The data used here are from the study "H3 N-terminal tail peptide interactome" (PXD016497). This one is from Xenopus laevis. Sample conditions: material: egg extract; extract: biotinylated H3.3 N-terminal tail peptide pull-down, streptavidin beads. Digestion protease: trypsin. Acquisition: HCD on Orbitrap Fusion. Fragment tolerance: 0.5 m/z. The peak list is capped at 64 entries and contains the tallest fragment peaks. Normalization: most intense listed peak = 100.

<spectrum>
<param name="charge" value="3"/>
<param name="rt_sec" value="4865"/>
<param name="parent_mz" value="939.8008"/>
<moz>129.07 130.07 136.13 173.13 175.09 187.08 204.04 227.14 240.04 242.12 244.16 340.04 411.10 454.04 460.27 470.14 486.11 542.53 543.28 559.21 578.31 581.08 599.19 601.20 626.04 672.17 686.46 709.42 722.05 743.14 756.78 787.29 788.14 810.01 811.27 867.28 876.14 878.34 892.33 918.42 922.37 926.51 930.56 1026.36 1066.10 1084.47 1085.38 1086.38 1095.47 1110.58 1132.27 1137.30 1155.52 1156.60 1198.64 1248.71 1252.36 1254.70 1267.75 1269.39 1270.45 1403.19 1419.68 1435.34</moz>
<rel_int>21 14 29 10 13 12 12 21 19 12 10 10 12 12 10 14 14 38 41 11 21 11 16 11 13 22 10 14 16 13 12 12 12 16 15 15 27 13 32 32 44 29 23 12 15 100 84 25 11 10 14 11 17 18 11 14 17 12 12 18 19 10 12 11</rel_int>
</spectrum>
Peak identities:
- y1 +R, 175.09
- y4 +SHA, 470.14
- y6 +SD, 672.17
- y7 +D, 787.29
- y10 +PSL, 1084.47
- y10(2+), 542.53
- y11 +A, 1155.52
- y11(2+), 578.31
- y12 +N, 1269.39
- y14(2+) +EL, 756.78
- y22(3+), 811.27
- b5, 486.11
- b6 +L, 599.19
- b16(2+), 867.28
- y12-NH3, 1252.36
- b3-H2O, 240.04
- b13-H2O(2+), 709.42
- imm Y, 136.13
- y10 M+1, 1085.38
Likeliest peptide: GSIEVLIKEYSSELNAPSLDSDSHAR - 0.90
Mods: none | Monoisotopic mass: 2816.3828 Da | Intensity explained: 40% | Bonds covered: 11 of 25 | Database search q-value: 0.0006 | Neutral mass: 2816.381 Da | Residues the ladder does not order: G1-E4, I7-S12, E13-L14, P17-L19, S21-D22, S23-A25